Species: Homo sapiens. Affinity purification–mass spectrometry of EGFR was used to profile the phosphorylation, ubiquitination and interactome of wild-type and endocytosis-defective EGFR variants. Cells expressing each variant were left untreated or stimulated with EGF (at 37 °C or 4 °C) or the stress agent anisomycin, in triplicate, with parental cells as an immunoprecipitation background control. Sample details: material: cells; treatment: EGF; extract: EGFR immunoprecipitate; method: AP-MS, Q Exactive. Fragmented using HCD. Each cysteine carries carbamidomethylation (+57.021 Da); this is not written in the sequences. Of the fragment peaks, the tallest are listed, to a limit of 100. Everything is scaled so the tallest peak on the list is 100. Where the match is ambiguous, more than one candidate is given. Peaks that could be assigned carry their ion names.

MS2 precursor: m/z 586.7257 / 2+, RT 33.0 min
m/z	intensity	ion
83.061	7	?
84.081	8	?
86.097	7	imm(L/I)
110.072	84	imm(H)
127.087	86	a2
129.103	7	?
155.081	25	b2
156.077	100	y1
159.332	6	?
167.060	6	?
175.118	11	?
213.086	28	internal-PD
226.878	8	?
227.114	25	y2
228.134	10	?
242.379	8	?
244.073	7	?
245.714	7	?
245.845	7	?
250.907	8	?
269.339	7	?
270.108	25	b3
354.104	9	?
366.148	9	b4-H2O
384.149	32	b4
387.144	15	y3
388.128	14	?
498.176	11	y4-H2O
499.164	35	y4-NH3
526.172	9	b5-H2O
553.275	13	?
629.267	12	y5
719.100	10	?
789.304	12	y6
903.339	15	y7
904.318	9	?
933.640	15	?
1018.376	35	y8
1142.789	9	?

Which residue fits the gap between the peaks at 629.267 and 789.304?
The peaks are 160.037 apart, matching cysteine (C) with carbamidomethylation with residue mass 160.031.

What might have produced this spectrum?
#1 GPDNCIQ(deam)CAH, probability 0.99

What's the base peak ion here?
At m/z 156.077: y1, corresponding to the last residue (H), charge 1+.

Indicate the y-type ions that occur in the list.
y1, y2, y3, y5, y6, y7 and y8.

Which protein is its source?
Epidermal growth factor receptor (EGFR, P00533), residues 575 to 584.